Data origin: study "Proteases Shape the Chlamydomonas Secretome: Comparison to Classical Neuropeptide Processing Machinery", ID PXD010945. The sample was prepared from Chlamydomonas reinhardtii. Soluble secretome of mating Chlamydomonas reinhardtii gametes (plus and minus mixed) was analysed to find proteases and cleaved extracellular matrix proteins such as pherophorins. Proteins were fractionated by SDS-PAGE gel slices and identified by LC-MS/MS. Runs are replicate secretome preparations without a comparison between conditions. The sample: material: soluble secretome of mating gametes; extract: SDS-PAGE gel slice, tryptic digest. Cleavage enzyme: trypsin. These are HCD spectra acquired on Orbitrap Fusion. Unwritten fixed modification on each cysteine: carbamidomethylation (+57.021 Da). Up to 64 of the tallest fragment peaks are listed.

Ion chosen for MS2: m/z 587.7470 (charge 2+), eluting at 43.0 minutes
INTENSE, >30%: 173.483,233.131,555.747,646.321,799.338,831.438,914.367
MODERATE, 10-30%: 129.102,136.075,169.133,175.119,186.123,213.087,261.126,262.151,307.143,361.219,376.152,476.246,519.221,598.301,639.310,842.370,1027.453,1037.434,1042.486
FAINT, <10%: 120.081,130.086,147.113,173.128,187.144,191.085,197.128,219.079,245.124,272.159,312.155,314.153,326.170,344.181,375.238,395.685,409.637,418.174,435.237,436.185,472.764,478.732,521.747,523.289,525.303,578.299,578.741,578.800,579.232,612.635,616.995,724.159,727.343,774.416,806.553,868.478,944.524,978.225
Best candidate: M[Oxidation]LDCYDVSR
Match confidence: near certain
Mods: oxidation on M1
Theoretical neutral mass: 1173.4794 Da
Backbone bonds with an ion: 8 of 8
From protein: Uncharacterized protein (CHLRE_16g682800v5, A0A2K3CUY2)
Protein positions: 168-176
Residues the ladder does not order: none
Peak assignments:
| m/z | ion |
|---|---|
| 136.075 | immonium Y |
| 175.119 | y1+ |
| 197.128 | b2-CH4SO+ |
| 233.131 | a2+ |
| 245.124 | y2-NH3+ |
| 261.126 | b2+ |
| 262.151 | y2+ |
| 312.155 | b3-CH4SO+ |
| 361.219 | y3+ |
| 376.152 | b3+ |
| 476.246 | y4+ |
| 555.747 | prec-CH4SO++ |
| 578.741 | prec-H2O++ |
| 579.232 | prec-NH3++ |
| 639.310 | y5+ |
| 799.338 | y6+ |
| 914.367 | y7+ |
| 1027.453 | y8+ |